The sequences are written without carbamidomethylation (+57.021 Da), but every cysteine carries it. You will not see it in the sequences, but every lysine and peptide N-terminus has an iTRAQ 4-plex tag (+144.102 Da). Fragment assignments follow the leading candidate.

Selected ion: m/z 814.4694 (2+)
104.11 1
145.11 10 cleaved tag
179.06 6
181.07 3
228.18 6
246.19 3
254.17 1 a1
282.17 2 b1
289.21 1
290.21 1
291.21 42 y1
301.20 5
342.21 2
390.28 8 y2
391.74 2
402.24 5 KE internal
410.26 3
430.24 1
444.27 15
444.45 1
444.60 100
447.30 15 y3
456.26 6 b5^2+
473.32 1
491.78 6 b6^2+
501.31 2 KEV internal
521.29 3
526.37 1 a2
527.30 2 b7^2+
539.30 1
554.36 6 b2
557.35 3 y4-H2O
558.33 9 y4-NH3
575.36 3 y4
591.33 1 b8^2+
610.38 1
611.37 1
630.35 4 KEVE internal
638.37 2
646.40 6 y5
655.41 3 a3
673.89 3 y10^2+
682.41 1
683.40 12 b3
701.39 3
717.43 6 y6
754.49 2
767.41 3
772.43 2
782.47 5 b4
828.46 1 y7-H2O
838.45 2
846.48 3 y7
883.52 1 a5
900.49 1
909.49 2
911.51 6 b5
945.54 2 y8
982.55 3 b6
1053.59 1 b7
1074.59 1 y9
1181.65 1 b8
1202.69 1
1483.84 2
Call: HKEVEAAQGVK (secure)
Mods: only the fixed ones | Chemical formula: C63[13C]9H122N19[15N]3O20 | Monoisotopic mass: 1626.9419 Da | Explained intensity: 51% | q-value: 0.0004 | Protein match: Eukaryotic translation initiation factor 5B (EIF5B, O60841) | Position in protein: 922-932 | Precursor neutral mass: 1626.924 Da | Residues whose order the peaks leave open: none

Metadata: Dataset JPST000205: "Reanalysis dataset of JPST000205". Sample source (organism): Homo sapiens. Conditions of this sample: strain: HCT116; material: cells; health: colorectal cancer; itraq mix: metastatic clone (116, 117) vs non-metastatic parent clone (114, 115). The digesting enzyme was trypsin. The measurements were made on LTQ Orbitrap Velos.